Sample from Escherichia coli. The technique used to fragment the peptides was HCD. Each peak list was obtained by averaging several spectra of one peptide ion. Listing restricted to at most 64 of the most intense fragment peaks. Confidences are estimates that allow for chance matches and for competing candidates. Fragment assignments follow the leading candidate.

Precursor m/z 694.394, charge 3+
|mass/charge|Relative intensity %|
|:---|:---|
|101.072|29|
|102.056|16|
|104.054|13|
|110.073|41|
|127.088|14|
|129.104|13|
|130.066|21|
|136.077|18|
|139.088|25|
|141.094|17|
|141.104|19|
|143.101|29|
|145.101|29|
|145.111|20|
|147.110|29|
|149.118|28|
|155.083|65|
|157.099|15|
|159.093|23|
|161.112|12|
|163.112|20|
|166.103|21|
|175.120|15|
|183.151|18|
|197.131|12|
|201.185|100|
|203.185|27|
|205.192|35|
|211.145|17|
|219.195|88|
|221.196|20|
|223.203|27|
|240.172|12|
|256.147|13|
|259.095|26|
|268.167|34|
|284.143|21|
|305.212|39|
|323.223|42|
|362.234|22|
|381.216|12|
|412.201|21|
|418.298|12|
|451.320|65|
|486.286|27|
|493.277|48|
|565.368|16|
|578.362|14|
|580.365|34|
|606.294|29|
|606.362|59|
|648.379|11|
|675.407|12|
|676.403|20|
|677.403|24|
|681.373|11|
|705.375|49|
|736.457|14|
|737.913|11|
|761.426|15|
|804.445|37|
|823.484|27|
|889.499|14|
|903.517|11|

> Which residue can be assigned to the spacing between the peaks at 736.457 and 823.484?
The gap comes to 87.027. The residue that fits is serine (S), residue mass 87.032.

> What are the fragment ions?
451.320 y1, 580.365 y2, 736.457 y4, 823.484 y5, 362.234 b1, 493.277 b2, 606.362 b3, 889.499 b5, 681.373 y9-NH3++, 578.362 a3, 412.201 internal PWQ, 101.072 immonium Q, 102.056 immonium E, 104.054 immonium M, 159.093 immonium W, 305.212 intact tag

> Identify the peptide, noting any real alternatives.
{"(+304.21)-GMLPWQQLSGVEK(+304.21)": 0.99}

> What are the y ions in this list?
y1, y2, y4 and y5.

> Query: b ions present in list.
b1, b2, b3 and b5.